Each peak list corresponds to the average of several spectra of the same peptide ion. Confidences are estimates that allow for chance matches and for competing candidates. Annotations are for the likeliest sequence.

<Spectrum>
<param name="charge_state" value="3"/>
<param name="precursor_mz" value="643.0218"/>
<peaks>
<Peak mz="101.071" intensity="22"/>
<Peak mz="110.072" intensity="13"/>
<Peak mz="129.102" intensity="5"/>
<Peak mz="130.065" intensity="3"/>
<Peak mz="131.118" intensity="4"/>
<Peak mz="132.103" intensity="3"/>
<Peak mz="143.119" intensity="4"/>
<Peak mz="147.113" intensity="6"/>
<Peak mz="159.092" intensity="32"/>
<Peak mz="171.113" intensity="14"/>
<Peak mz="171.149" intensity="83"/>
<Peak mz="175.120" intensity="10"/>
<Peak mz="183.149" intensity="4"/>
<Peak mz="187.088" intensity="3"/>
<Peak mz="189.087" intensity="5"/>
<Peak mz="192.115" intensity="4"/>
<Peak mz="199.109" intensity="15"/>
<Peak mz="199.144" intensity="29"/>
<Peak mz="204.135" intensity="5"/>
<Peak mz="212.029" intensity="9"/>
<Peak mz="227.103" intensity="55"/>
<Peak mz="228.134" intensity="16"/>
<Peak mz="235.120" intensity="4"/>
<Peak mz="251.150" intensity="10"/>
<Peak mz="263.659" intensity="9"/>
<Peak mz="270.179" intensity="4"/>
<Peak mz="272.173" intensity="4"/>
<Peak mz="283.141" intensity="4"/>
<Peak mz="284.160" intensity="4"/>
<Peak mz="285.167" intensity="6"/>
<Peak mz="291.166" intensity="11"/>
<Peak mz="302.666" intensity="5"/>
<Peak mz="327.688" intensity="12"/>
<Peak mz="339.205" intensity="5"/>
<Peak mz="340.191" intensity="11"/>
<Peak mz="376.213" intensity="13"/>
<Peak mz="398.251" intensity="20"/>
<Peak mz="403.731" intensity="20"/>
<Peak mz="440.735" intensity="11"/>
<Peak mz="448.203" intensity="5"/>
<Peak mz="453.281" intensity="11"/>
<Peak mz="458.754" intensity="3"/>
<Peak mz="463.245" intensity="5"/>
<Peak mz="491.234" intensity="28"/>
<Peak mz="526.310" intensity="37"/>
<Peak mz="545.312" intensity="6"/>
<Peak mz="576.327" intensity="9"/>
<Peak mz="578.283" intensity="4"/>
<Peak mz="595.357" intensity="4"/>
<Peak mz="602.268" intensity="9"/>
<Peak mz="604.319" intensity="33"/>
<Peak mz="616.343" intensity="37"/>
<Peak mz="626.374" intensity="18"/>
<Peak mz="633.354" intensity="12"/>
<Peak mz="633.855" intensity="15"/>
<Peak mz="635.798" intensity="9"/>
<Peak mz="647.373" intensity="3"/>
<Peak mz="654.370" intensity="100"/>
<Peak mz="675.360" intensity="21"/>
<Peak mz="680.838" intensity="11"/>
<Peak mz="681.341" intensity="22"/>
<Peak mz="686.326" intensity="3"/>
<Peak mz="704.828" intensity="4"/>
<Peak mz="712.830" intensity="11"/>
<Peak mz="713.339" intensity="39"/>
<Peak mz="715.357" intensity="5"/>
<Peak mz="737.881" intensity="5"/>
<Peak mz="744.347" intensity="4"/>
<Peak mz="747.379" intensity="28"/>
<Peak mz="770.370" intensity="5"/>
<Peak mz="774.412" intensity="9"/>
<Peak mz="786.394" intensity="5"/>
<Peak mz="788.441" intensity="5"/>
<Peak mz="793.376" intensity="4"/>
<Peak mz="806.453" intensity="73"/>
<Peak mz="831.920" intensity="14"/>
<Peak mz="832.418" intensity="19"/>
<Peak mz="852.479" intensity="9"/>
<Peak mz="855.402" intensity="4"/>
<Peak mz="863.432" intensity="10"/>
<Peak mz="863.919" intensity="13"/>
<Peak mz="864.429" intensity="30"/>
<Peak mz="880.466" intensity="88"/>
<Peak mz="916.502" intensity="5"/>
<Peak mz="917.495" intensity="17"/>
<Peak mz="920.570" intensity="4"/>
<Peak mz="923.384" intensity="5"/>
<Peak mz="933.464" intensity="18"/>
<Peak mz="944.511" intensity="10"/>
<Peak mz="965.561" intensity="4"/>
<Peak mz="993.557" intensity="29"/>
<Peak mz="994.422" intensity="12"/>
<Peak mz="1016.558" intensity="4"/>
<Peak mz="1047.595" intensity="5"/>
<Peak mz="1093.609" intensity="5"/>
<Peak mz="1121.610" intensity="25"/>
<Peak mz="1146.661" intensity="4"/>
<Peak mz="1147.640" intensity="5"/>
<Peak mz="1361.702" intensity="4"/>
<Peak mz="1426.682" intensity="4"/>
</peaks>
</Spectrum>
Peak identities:
132.10 y1 +L
453.28 y4 +HLA
595.36 y6 +AA
806.45 y8 +PN
403.73 y8(2+)
1047.60 y10 +IQ
285.17 b2 +RQ
398.25 b3 +L
526.31 b4 +Q
263.66 b4(2+)
654.37 b5 +Q
327.69 b5(2+)
376.21 b6(2+) +P
880.47 b7 +E
440.74 b7(2+)
993.56 b8 +I
1121.61 b9 +Q
917.50 y9-NH3
863.43 b7-NH3
626.37 a5
852.48 a7
965.56 a8
1093.61 a9
283.14 int. PNA
339.21 int. IQP
340.19 int. PEI
491.23 int. PNAAH
604.32 int. PNAAHL
101.07 immonium Q
110.07 immonium H
What it could be:
  RQLQQPEIQPNAAHLAL, 99%
Modified residues: none
Share of listed intensity explained: 45%
Bonds covered: 11 of 16
Taxon: Escherichia coli
Order not fixed by the main ion series: R1-Q2, P10-N11, H14-A16

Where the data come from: Organism of origin: Escherichia coli. Fragmentation: HCD.